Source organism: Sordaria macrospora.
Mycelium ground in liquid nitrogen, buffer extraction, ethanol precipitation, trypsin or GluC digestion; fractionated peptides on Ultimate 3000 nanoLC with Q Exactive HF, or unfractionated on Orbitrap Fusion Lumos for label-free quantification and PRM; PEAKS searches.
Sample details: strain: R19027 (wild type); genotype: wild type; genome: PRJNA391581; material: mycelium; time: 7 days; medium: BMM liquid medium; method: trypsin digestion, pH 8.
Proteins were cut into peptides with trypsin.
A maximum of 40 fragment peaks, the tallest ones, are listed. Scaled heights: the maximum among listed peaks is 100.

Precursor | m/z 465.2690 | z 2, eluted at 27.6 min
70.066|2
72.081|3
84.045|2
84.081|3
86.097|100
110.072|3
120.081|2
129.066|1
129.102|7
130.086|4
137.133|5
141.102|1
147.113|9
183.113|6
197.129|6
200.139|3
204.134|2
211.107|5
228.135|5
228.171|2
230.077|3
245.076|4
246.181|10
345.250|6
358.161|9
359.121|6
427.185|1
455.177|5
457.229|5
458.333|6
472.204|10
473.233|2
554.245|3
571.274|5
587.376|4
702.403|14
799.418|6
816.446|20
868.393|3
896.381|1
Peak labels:
imm(V) 72.081
imm(E-H2O) 84.045
imm(K-NH3) 84.081
imm(L/I) 86.097
y1-H2O 129.102
y1-NH3 130.086
y1 147.113
a2 200.139
b2-NH3 211.107
b2 228.135
y2-H2O 228.171
int ND 230.077
int DE 245.076
y2 246.181
y3 345.250
int DEL 358.161
int NDE 359.121
b4-NH3 455.177
int DELV 457.229
y4 458.333
b4 472.204
y5 587.376
y6 702.403
y7-NH3 799.418
y7 816.446
Call: INDELVVK
Match probability: 99%
Modifications: none | Neutral mass: 928.523 Da | Residues the ladder does not order: none